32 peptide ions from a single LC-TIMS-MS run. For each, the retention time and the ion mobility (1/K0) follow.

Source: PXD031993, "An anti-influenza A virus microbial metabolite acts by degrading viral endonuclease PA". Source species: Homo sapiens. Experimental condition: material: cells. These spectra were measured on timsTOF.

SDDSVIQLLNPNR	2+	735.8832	61.0	0.993
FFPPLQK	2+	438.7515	40.7	0.797
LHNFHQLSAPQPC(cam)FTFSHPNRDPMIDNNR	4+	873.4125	41.3	1.009
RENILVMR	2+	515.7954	22.8	0.861
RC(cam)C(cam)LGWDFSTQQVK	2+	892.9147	42.7	1.114
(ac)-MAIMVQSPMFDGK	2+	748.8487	64.0	1.023
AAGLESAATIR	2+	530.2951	24.1	0.858
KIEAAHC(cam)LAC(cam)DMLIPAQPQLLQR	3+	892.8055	58.5	1.004
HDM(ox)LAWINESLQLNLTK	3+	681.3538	70.8	0.863
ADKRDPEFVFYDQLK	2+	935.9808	46.7	1.129
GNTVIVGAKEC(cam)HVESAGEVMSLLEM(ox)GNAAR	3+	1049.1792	70.1	1.198
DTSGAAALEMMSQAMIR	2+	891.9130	79.0	1.116
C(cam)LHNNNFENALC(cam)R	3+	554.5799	25.2	0.827
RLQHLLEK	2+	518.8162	9.2	0.905
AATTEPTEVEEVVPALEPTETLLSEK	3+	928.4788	78.0	1.027
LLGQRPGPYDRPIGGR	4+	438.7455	21.7	0.801
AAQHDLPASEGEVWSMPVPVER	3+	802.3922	57.2	0.937
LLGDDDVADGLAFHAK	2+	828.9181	50.0	1.112
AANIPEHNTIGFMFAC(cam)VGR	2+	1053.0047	62.2	1.258
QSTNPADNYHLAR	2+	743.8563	16.5	1.012
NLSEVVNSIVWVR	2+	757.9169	78.7	1.024
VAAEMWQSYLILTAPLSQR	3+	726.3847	85.9	0.983
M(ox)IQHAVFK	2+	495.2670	11.2	0.859
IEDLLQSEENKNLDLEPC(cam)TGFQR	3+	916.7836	56.9	1.003
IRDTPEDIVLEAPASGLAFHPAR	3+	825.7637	60.6	1.074
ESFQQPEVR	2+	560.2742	18.6	0.866
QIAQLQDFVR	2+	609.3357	50.5	0.934
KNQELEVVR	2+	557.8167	12.6	0.890
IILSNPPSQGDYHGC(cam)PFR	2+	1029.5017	38.9	1.199
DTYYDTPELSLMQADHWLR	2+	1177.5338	77.6	1.269
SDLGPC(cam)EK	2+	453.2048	8.7	0.792
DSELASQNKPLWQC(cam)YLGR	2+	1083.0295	56.7	1.254